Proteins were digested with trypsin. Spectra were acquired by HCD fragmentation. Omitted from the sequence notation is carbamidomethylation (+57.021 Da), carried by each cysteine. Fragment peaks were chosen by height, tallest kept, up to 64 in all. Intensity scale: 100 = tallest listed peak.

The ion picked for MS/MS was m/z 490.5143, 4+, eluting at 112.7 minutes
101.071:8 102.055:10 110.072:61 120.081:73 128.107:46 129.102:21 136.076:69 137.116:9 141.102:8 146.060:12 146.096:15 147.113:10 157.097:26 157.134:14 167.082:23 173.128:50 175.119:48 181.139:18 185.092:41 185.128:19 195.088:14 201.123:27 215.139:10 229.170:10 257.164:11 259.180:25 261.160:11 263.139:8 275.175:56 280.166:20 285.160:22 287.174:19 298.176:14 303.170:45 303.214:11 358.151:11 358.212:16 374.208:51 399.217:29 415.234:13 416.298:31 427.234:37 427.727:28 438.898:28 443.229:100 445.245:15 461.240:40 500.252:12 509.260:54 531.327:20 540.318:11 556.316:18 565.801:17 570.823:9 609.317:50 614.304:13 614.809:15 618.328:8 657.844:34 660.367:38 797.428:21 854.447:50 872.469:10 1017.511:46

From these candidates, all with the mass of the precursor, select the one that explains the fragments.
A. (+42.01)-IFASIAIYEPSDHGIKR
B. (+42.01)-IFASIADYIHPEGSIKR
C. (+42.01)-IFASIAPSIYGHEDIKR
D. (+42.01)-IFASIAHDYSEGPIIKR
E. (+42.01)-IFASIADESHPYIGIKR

Candidate C. Ion types: b and y; matched: 8 for A, 8 for B, 18 for C, 8 for D and 8 for E.

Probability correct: 0.99
Fragment assignments:
- 175.12: y1
- 303.21: y2
- 416.30: y3
- 531.33: y4
- 660.37: y5
- 797.43: y6
- 399.22: y6^2+
- 854.45: y7
- 427.73: y7^2+
- 1017.51: y8
- 509.26: y8^2+
- 565.80: y9^2+
- 609.32: y10^2+
- 657.84: y11^2+
- 438.90: y11^3+
- 303.17: b2
- 374.21: b3
- 461.24: b4
- 500.25: y8-18^2+
- 285.16: b2-18
- 443.23: b4-18
- 556.32: b5-18
- 128.11: a1
- 275.18: a2
- 157.10: internal PS-28
- 157.13: internal IA-28
- 167.08: internal PS-18
- 173.13: internal SI-28
- 185.09: internal PS
- 185.13: internal IA
- 195.09: internal GH
- 201.12: internal SI
- 280.17: internal PSI-18
- 298.18: internal PSI
- 358.15: internal YGH
- 102.06: Imm-E
- 110.07: Imm-H
- 120.08: Imm-F
- 136.08: Imm-Y